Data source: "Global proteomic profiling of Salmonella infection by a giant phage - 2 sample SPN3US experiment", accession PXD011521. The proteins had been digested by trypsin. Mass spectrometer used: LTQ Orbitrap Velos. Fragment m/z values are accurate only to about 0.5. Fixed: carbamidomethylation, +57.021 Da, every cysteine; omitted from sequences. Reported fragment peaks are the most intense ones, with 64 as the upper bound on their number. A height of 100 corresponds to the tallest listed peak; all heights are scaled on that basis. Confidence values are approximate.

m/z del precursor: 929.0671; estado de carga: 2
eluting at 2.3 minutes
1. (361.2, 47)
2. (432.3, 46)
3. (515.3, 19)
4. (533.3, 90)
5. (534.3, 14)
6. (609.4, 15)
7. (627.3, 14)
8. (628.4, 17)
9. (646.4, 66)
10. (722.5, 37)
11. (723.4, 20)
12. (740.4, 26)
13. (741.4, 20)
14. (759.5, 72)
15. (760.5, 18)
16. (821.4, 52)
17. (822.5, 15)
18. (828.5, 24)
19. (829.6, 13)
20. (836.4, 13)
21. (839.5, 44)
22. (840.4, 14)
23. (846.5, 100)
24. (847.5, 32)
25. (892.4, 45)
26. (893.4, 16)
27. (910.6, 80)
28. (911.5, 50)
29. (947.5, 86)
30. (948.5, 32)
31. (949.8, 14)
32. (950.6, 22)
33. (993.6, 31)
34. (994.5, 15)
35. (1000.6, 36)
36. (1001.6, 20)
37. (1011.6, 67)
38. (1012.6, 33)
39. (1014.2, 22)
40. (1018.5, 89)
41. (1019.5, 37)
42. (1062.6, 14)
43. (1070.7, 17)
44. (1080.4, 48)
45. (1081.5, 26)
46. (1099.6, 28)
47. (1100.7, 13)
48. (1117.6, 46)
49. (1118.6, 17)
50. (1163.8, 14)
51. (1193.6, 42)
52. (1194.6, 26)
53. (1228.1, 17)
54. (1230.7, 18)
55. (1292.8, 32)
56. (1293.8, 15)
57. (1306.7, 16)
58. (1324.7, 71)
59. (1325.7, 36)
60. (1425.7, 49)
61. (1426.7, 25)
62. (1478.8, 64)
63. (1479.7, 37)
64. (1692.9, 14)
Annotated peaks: 846.5: y8, 533.3: y5, 1018.5: y10, 947.5: y9, 910.6: b9, 759.5: y7, 1324.7: b13, 1011.6: b10, 646.4: y6, 1478.8: b15-H2O, 821.4: b8-H2O, 911.5: b9 M+1, 361.2: y3, 432.3: y4, 1117.6: y11, 839.5: b8, 1193.6: b12-H2O, 722.5: b7-H2O, 1479.7: b15-H2O M+1, 1019.5: y10 M+1, 1325.7: b13 M+1, 1012.6: b10 M+1, 948.5: y9 M+1, 847.5: y8 M+1, 993.6: b10-H2O, 1099.6: y11-H2O, 1194.6: b12-H2O M+1, 740.4: b7, 828.5: y8-H2O, 723.4: b7-H2O M+1, 515.3: y5-H2O, 760.5: y7 M+1, 1230.7: y12, 628.4: y6-H2O, 1118.6: y11 M+1, 1306.7: b13-H2O, 994.5: b10-H2O M+1, 609.4: b6-H2O, 822.5: b8-H2O M+1, 534.3: y5 M+1, 627.3: b6, 840.4: b8 M+1, 829.6: y8-H2O M+1, 1100.7: y11-H2O M+1
Call: TVLAELLVATSLLTATLK
Estimated probability: 90%
Formula: C85H153N19O26
Monoisotopic mass: 1856.1234 Da
Error: -2.0 ppm
Share of listed intensity explained: 78%
Bond coverage: 10 of 17
Observed mass: 1856.120 Da
Order not shown by the fragments: T1-L6, T16-K18